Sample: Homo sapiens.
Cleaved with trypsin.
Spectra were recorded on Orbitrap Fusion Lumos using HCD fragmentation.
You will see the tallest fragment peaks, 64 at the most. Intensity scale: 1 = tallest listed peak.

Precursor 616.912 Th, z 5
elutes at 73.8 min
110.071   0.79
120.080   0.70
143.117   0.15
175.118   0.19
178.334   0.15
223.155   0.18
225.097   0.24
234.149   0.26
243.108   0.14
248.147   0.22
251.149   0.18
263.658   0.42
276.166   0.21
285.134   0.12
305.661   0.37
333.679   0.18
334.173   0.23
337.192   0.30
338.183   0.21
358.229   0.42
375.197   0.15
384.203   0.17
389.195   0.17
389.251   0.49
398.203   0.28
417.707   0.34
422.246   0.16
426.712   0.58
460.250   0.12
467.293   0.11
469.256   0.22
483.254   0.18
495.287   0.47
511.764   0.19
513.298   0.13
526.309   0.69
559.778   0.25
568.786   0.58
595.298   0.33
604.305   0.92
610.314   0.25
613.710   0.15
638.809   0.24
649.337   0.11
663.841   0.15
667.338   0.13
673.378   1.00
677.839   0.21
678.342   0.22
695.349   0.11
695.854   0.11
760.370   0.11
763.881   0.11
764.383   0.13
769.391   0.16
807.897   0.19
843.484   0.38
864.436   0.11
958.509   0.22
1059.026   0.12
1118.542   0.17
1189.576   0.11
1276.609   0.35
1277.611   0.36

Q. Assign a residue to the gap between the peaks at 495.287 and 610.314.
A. That is a gap of 115.027, so it matches asparagine (N) with deamidation (residue mass 115.027).

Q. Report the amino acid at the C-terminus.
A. R = arginine.

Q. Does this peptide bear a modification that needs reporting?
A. Yes, it has a TMT 6/10/11-plex tag on the N-terminus, deamidation on N4 and carbamidomethylation on C19.

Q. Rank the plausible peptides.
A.
#1 (+229.16)-GAHN(+0.98)GQGLGNAFLSHISAC(+57.02)DGIFHLTR - 99%

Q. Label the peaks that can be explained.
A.
mz,ion
673.378,y5
604.305,b11^2+
110.071,immonium H
120.080,immonium F
526.309,y4
568.786,b10^2+
426.712,b7^2+
389.251,y3
495.287,b3
358.229,b2
263.658,y4^2+
843.484,y7
305.661,b4^2+
1277.611,y11 13C
1276.609,y11
417.707,b7-H2O^2+
595.298,y10^2+
337.192,y5^2+
398.203,b6^2+
559.778,y9^2+
610.314,b4
638.809,y11^2+
225.097,internal-SH
334.173,b5^2+
678.342,b12^2+ 13C
248.147,b3^2+
958.509,y8
276.166,y2
338.183,internal-LSH
677.839,b12^2+
511.764,b9^2+
175.118,y1
251.149,internal-HI
483.254,b8^2+
223.155,internal-HI-CO
1118.542,y9
389.195,b6-H2O^2+
422.246,y7^2+
769.391,b14-NH3^2+
243.108,internal-GQG
667.338,b5
764.383,y13^2+ 13C
285.134,internal-FH
467.293,a3
695.854,y12^2+ 13C
1189.576,y10
695.349,y12^2+
763.881,y13^2+

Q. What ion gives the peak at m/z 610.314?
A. For m/z 610.314, the assignment is b4: the first 4 residues (GAHN), charge 1+.

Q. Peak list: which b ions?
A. b2, b3, b4, b5, b6, b7, b8, b9, b10, b11 and b12.

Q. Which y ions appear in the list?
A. y1, y2, y3, y4, y5, y7, y8, y9, y10, y11, y12 and y13.